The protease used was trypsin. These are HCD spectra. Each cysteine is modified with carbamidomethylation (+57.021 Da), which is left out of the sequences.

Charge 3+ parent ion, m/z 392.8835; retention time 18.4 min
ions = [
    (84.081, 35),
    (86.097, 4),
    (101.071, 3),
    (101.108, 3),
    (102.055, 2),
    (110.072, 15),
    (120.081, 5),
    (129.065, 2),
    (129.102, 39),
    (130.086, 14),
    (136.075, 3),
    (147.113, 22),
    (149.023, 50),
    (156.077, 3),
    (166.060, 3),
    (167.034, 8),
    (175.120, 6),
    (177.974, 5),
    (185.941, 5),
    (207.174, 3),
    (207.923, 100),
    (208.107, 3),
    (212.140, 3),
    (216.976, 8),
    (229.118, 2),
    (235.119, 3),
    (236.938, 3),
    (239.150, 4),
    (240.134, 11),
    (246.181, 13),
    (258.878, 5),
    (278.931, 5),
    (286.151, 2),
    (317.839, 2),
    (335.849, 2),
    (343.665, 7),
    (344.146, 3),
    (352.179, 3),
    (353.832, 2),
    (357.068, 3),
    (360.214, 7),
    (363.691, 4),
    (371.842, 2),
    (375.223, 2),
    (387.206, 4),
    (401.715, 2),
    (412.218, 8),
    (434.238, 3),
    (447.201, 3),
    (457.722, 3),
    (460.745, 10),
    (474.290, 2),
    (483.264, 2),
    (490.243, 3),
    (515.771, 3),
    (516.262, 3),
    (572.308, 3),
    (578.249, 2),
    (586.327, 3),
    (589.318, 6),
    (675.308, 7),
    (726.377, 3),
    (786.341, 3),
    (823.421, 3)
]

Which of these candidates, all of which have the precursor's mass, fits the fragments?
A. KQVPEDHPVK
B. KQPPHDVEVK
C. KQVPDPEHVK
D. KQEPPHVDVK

B: KQPPHDVEVK. The counts of b and y ions that match are 4 for A, 12 for B, 4 for C and 5 for D.

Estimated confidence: 99%
Fragment matches: 84.08: imm K-NH3 | 101.07: imm Q | 101.11: a(1) | 102.06: imm E | 110.07: imm H | 120.08: b(2)-H2O 2+ | 129.10: y(1)-H2O | 130.09: y(1)-NH3 | 147.11: y(1) | 239.15: b(2)-H2O | 240.13: b(2)-NH3 | 246.18: y(2) | 286.15: b(5)-NH3 2+ | 343.67: b(6)-NH3 2+ | 344.15: int(DVE) | 352.18: b(6) 2+ | 363.69: y(6) 2+ | 375.22: y(3) | 387.21: parent-NH3 3+ | 401.72: b(7) 2+ | 412.22: y(7) 2+ | 434.24: b(4)-NH3 | 447.20: int(PPHD) | 457.72: b(8)-NH3 2+ | 460.75: y(8) 2+ | 474.29: y(4) | 515.77: b(9) 2+ | 516.26: y(9)-NH3 2+ | 589.32: y(5) | 675.31: int(PPHDVE) | 726.38: y(6)